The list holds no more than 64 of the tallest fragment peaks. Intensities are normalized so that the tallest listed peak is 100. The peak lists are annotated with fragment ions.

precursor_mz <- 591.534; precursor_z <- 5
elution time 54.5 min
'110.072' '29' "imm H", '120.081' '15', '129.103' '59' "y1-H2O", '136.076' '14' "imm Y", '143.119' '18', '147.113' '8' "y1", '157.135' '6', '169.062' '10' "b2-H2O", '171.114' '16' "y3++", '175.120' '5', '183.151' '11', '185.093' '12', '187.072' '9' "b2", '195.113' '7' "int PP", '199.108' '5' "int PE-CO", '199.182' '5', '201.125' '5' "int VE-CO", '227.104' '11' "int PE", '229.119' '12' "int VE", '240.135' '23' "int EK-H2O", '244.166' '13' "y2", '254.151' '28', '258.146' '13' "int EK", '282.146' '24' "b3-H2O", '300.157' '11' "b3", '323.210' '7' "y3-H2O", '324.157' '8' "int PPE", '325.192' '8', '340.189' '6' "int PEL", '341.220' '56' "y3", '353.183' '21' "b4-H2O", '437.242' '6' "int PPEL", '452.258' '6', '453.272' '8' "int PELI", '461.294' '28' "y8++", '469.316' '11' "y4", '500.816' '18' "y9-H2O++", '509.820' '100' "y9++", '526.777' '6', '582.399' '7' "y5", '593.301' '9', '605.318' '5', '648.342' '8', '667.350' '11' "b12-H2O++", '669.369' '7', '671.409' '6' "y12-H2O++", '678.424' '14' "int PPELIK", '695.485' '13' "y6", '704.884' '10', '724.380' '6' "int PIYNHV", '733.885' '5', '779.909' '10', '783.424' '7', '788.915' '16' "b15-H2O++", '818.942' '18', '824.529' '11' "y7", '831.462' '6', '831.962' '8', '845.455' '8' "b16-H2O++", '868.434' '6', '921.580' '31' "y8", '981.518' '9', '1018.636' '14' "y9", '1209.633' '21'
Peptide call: EGIAVEKPIYNHVSGLLDPPELIKPPK (0.90)
Modified residues: none
Theoretical neutral mass: 2952.6324 Da
Bonds covered: 11 of 26
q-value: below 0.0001
Measured neutral mass: 2952.634 Da
Order not shown by the fragments: E1-G2, A4-D18

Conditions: The peptides come from proteins digested with trypsin. Tandem mass spectra were obtained by HCD.